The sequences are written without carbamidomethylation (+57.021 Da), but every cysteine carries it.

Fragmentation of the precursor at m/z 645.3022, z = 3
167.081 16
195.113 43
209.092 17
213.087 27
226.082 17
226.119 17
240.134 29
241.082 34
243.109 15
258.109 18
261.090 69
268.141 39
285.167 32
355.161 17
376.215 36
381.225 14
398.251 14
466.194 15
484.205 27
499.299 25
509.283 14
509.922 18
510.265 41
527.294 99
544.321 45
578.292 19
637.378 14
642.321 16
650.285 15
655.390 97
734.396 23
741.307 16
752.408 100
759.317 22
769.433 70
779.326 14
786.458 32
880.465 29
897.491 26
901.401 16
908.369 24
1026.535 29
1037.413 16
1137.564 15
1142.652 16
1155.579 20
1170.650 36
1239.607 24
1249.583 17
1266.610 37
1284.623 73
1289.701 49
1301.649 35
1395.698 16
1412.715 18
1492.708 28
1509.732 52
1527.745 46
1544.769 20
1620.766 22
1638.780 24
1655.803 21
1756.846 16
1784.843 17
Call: QRIEKNQEEEKDQEM
How sure: high
Formula: C77H128N24O32S
Theoretical neutral mass: 1932.8847 Da
Matched intensity: 64%
Bond coverage: 13 of 14
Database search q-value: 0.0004
Source protein: Vitellogenin-6 (vit-6, P18948)
Measured neutral mass: 1932.885 Da
Matched peaks: b6-17 (752.408) | b4 (527.294) | b5 (655.390) | b10 (1284.623) | b6 (769.433) | y2-18 (261.090) | b12-18 (1509.732) | b12 (1527.745) | b4-17 (510.265) | b2-17 (268.141) | b10-18 (1266.610) | b6-18^2+ (376.215) | b2 (285.167) | b8 (1026.535) | b7-17 (880.465) | b7 (897.491) | a4 (499.299) | b13-17 (1638.780) | y7 (908.369) | b13 (1655.803) | b9 (1155.579) | b9^2+ (578.292) | b11 (1412.715) | internal-QE (258.109) | b14 (1784.843) | b11-17 (1395.698) | y8 (1037.413) | a14 (1756.846) | b9-18 (1137.564) | internal-NQ (243.109) | y5 (650.285) | y6 (779.326) | b3-17 (381.225) | b5-18 (637.378) | b3 (398.251) | b4-18 (509.283)

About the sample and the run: This one is from Caenorhabditis elegans. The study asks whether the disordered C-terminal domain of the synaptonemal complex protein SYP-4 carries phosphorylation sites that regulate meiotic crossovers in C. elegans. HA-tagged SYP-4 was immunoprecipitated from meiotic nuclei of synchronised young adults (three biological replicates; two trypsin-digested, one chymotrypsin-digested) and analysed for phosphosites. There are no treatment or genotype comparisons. The digestion used chymotrypsin.